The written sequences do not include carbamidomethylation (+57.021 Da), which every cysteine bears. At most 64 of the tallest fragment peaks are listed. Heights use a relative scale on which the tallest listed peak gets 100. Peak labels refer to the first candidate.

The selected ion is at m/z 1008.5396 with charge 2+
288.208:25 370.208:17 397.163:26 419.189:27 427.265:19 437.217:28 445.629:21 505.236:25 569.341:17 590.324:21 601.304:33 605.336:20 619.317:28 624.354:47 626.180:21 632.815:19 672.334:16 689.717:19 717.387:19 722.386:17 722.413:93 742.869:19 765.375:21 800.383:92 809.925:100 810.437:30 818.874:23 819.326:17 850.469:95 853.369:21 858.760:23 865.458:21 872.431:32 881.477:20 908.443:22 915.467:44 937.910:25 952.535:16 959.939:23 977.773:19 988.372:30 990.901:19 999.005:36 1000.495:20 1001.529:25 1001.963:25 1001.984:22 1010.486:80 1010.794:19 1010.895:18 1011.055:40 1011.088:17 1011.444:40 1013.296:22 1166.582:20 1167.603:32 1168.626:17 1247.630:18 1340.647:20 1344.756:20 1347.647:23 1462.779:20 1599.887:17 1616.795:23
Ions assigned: none
Candidate sequences: none found

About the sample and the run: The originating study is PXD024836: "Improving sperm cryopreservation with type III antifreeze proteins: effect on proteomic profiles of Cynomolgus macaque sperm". Conditions of this sample: organism: Macaca fascicularis; material: sperm. For digestion, trypsin was used. The instrument was timsTOF Pro.